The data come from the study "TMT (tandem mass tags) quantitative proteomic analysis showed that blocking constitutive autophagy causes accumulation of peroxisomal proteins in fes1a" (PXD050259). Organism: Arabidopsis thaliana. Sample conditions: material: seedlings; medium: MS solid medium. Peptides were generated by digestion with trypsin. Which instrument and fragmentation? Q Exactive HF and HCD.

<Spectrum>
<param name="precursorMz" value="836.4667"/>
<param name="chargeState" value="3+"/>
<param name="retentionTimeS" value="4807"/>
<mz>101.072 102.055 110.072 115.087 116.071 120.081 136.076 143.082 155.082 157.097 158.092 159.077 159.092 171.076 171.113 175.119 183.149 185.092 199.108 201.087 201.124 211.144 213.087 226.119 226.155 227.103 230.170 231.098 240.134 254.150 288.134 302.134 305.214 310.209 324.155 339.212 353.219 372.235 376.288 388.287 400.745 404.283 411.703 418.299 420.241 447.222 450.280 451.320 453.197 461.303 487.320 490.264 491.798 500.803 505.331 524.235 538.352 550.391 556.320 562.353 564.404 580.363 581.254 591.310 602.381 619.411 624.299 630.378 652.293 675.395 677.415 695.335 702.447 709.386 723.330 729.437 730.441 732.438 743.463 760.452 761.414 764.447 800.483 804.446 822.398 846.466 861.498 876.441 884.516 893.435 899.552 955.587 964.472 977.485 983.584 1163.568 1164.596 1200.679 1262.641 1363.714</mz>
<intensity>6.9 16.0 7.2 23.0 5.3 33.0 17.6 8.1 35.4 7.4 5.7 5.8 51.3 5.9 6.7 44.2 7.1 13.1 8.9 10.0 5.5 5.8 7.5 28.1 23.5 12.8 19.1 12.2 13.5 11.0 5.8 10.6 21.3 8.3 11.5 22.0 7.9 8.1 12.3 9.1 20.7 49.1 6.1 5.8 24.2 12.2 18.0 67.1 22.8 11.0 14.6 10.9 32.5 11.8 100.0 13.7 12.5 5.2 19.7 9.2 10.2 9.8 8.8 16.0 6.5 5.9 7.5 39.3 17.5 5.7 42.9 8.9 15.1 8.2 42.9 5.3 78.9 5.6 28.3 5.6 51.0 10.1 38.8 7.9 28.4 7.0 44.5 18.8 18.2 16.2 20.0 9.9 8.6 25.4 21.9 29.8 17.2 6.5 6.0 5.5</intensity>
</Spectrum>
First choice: (+304.21)-DPILGVTEAFLADPSPEK(+304.21) 0.99
Mods: a TMTpro tag on the N-terminus and a TMTpro tag on K18
Chemical formula: C102[13C]14H185N21[15N]4O35
Calculated mass: 2506.3816 Da
Precursor error: -1.3 ppm
Matched intensity: 26%
Cleavages seen: 11 of 17
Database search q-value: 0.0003
Measured neutral mass: 2506.378 Da
Annotated peaks:
- y1+, 451.320
- y5+, 861.498
- y3+, 677.415
- b3+, 630.378
- b5+, 800.483
- imm F, 120.081
- b4+, 743.463
- b1+, 420.241
- y3++, 339.212
- intact tag, 305.214
- b6+, 899.552
- imm E, 102.055
- internal FLAD, 447.222
- internal TEA, 302.134
- y4+, 764.447
- y2+, 580.363
- y2-H2O+, 562.353
- b9+, 1200.679
- a3+, 602.381